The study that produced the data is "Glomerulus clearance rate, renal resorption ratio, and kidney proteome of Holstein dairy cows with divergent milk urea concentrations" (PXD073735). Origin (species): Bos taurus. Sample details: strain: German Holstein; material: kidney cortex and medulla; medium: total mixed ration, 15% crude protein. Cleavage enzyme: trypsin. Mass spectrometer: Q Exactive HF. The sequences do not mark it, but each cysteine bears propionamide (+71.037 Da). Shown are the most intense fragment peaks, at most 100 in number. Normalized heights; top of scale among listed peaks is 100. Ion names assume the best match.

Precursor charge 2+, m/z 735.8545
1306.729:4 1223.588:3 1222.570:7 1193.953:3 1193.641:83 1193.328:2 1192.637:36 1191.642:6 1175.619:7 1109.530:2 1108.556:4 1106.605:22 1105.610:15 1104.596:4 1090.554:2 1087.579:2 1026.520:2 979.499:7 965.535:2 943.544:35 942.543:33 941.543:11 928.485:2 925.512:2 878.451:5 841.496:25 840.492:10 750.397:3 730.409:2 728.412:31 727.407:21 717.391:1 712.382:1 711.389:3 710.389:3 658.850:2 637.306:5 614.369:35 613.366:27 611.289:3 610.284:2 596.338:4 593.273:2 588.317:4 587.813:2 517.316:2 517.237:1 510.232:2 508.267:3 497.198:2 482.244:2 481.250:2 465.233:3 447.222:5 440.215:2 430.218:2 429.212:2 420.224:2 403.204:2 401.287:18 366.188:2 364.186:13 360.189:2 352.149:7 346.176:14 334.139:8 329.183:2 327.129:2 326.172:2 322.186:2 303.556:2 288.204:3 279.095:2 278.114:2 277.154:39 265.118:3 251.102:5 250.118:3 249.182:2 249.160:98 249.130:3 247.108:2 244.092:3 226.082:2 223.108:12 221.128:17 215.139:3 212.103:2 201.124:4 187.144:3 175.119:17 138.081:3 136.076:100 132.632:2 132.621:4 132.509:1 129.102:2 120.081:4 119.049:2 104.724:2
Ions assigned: 175.119 y1 +R, 322.186 y2 +F, 508.267 y3 +W, 637.306 y4 +E, 750.397 y5 +I, 878.451 y6 +Q, 979.499 y7 +T, 1108.556 y8 +E, 1222.570 y9 +N, 481.250 y7-H2O(2+), 221.128 a2, 120.081 immonium F
What it could be:
1. TFNETQIEWFR - 90%
Modifications: none; Error: +0.4 ppm; Bond coverage: 9 of 10; Source protein: Aconitate hydratase, mitochondrial (ACO2, P20004); Residues: 757-767; Organism: Bos taurus; Cleavage: one end was not made by the enzyme